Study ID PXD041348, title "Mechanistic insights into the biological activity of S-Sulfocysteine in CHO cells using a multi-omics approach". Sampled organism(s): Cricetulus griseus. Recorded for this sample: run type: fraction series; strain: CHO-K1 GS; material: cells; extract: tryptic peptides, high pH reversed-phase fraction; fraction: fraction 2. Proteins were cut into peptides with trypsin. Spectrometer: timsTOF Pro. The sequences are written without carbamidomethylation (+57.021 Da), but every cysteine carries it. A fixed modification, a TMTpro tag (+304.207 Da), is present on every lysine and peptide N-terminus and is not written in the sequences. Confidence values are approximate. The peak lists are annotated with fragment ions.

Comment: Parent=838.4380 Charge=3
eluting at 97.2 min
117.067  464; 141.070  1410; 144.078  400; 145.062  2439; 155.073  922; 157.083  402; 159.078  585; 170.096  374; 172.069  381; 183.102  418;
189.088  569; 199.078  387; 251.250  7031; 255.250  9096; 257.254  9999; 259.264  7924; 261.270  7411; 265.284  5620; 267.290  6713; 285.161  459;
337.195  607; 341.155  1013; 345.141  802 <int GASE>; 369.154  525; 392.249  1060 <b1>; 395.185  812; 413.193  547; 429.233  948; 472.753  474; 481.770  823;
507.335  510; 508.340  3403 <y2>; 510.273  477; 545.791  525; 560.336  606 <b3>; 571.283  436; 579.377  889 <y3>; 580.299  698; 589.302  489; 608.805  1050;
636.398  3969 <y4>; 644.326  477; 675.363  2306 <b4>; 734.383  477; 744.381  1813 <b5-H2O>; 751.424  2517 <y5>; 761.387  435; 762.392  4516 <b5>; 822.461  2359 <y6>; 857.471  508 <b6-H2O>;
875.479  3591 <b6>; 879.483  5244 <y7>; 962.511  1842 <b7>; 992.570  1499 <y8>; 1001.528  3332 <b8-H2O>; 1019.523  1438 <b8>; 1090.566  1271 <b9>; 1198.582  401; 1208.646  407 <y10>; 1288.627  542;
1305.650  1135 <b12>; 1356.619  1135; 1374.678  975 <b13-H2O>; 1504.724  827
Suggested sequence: SPADSLSGASGASELGADGAGK
Posterior probability: 0.99
Alternatives: nothing close
Modified residues: only the fixed ones; Share of listed intensity explained: 37%; Bonds covered: 16 of 21; Observed mass: 2512.292 Da